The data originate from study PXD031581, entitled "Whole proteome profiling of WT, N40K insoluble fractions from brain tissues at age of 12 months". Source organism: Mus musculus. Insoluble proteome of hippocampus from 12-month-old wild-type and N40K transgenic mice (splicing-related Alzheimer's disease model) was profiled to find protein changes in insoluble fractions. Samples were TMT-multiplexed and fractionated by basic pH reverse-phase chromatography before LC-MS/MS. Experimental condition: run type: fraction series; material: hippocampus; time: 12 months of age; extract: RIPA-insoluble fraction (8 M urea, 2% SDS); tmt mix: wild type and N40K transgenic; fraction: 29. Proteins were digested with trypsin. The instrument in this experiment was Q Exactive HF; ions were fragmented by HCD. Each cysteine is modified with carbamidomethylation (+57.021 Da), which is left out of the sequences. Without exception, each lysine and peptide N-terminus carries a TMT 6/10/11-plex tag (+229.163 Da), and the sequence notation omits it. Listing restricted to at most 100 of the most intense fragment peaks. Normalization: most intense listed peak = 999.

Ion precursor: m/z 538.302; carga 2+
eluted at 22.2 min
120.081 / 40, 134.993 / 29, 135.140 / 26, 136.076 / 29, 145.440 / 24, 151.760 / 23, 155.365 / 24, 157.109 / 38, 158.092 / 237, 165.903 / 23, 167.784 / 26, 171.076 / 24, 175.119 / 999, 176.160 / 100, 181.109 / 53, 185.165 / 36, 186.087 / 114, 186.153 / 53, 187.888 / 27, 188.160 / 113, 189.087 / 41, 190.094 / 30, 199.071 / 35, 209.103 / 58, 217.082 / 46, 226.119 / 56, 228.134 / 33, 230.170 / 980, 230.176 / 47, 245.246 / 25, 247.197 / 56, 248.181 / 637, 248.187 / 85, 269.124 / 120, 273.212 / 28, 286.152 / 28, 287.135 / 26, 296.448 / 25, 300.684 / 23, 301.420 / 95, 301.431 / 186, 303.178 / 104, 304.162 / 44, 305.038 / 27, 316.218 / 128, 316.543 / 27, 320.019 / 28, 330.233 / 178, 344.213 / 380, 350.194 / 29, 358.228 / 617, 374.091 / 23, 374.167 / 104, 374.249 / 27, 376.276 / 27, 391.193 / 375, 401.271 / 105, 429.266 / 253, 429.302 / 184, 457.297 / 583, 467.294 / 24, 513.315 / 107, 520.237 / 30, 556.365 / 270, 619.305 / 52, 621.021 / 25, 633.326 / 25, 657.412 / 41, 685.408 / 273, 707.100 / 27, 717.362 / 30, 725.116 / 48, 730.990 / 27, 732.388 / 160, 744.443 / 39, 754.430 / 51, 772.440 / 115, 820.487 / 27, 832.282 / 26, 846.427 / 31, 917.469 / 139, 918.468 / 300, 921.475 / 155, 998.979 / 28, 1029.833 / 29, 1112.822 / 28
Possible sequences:
* NLVESER, probability 99%
PTMs: only the fixed ones; Elemental formula: C42[13C]4H79N12[15N]O16; Monoisotopic mass: 1074.5872 Da; Cleavages seen: 6 of 6; Source protein: Teneurin-3 (Tenm3, Q9WTS6); Organism: Mus musculus
Labelled peaks: {"175.119": "y1+", "230.170": "cleaved tag", "457.297": "b2+", "344.213": "b1+", "391.193": "y3+", "685.408": "b4+", "556.365": "b3+", "158.092": "y1-NH3+", "429.302": "a2+", "732.388": "y6+", "316.218": "a1+", "772.440": "b5+", "374.167": "y3-NH3+", "619.305": "y5+", "754.430": "b5-H2O+", "217.082": "internal ES", "304.162": "y2+", "189.087": "internal ES-CO", "657.412": "a4+", "744.443": "a5+", "157.109": "y1-H2O+", "199.071": "internal ES-H2O", "520.237": "y4+", "286.152": "y2-H2O+", "287.135": "y2-NH3+"}